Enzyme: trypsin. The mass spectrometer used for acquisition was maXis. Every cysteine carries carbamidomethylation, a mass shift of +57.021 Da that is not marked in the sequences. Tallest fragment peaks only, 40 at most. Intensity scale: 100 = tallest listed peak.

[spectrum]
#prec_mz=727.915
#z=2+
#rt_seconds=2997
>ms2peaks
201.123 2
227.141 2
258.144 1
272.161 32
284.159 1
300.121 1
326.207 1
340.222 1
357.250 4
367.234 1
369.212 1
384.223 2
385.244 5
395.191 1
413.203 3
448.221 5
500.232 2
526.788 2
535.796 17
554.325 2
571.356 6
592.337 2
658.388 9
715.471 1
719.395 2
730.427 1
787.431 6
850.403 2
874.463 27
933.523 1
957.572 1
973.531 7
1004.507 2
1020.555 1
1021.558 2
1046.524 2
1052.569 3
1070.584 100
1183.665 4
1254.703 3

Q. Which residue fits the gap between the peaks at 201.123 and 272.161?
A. That is a gap of 71.038, so it matches alanine (A) (residue mass 71.037).

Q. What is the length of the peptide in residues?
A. 14 amino acid residues.

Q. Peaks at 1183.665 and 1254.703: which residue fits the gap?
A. Gap: 71.038 | Match: alanine (A) | Residue mass: 71.037

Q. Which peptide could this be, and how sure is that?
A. SLALPVSESPLSVR
Probability correct: 99%

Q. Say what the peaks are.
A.
y10 1070.584
b3 272.161
y8 874.463
y10^2 535.796
y6 658.388
y9 973.531
y5 571.356
y7 787.431
b4 385.244
a4 357.250
y11 1183.665
y12 1254.703
y10-18 1052.569
internal-PVSE 413.203
parent-17^2 719.395
y10-18^2 526.788
internal-PVSES 500.232
b2 201.123
y5-17 554.325
y11^2 592.337
internal-PVS 284.159
b4-18 367.234

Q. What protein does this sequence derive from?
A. Nuclear pore complex protein NUP1 (NUP1, Q9CAF4), residues 377 to 390 (other genes whose proteins hold it: 2).

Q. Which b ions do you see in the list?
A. b2, b3 and b4.

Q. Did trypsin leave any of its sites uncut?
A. No missed sites.

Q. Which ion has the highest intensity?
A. m/z 1070.584: y10, the last 10 residues (PVSESPLSVR), charge 1+.